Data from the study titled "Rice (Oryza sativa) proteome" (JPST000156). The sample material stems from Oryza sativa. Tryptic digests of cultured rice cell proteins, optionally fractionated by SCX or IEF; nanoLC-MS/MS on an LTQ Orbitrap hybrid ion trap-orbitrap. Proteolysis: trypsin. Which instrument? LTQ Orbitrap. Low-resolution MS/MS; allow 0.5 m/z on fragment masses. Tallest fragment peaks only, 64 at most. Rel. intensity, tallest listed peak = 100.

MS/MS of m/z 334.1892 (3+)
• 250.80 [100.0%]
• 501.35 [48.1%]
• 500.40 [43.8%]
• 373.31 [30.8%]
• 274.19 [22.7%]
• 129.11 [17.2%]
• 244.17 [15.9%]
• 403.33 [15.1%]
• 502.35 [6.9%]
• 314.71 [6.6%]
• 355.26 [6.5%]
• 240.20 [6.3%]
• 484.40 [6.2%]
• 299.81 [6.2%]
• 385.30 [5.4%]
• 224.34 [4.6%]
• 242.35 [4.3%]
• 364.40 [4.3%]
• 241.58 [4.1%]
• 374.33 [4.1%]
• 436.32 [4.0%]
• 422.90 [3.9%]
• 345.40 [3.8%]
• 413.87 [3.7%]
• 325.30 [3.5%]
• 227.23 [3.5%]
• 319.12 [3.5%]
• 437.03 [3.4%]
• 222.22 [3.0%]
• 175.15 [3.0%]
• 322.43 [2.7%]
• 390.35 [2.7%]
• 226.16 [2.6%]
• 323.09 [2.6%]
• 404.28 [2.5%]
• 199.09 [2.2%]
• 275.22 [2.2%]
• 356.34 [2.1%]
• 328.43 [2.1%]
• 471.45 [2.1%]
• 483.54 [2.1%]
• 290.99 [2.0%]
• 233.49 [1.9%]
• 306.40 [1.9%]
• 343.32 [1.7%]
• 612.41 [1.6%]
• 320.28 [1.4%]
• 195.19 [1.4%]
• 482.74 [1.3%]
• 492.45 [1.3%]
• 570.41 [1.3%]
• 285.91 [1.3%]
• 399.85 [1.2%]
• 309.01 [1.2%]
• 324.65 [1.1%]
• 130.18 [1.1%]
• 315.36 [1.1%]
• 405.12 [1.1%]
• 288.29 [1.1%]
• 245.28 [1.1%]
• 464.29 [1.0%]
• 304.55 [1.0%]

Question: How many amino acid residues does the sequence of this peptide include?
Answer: Peptide length = 8 residues.

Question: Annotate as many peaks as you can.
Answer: {"175.15": "y1+ +R", "274.19": "y2+ +V", "403.33": "y3+ +E", "500.40": "y4+ +P", "250.80": "y4++", "422.90": "y7++ +SEK", "244.17": "b2+ +RS", "373.31": "b3+ +E", "501.35": "b4+ +K", "299.81": "b5++ +P", "364.40": "b6++ +E", "385.30": "y3-H2O+", "226.16": "b2-H2O+", "227.23": "b2-NH3+", "129.11": "a1+", "374.33": "b3+ isotope", "404.28": "y3+ isotope", "502.35": "b4+ isotope"}

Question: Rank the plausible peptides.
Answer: RSEKPEVR
Match probability: 99%

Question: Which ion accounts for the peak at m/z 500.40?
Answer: m/z 500.40 is assigned as y4+, that is, the last 4 residues (PEVR), charge 1+.

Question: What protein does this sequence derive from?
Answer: 60S ribosomal protein L24 (Os01g0815800, B9ETV8), residues 97 to 104; it is shared, with other genes numbering 1.

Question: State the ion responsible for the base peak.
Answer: Assignment for m/z 250.80: y4++, i.e. the last 4 residues (PEVR), charge 2+.

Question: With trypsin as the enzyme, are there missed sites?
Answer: 1; cleavage was missed after R1.